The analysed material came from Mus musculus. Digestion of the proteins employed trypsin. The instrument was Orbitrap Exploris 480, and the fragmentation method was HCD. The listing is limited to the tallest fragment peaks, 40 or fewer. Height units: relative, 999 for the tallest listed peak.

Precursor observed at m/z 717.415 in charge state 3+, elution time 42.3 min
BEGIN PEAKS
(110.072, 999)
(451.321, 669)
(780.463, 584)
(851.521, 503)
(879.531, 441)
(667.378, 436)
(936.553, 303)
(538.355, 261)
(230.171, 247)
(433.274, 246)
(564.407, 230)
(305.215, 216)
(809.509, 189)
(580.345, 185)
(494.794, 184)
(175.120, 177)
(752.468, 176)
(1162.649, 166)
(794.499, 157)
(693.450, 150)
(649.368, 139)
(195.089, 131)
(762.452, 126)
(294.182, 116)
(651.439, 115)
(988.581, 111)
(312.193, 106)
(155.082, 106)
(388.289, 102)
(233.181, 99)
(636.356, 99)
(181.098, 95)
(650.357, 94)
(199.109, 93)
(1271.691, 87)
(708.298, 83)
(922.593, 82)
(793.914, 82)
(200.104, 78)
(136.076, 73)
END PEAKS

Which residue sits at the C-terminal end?
That is lysine (K).

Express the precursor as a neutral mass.
2149.223 Da, from (m/z − 1.00728) × 3.

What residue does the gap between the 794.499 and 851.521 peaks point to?
Delta = 57.022; match: glycine (G) (residue mass 57.021).

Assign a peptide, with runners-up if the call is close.
[+304.2071]-QFSLVGPEHGTEIK[+304.2071], probability 99%

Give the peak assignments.
immonium H	110.07
int. GP	155.08
int. HG	195.09
tag ion	305.22
b1+	433.27
y1+	451.32
y6++	494.79
y2+	564.41
b2+	580.35
y9++	636.36
b3-H2O+	649.37
b9++	650.36
b3+	667.38
y3+	693.45
a4+	752.47
b4-H2O+	762.45
b4+	780.46
b12++	793.91
y4+	794.50
y5+	851.52
b5+	879.53
b6+	936.55
y6+	988.58
b8+	1162.65
y9+	1271.69

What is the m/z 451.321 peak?
At m/z 451.321 the ion is y1+, which denotes the last residue (K), charge 1+.

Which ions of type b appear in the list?
b1, b2, b3, b4, b5, b6, b8, b9 and b12.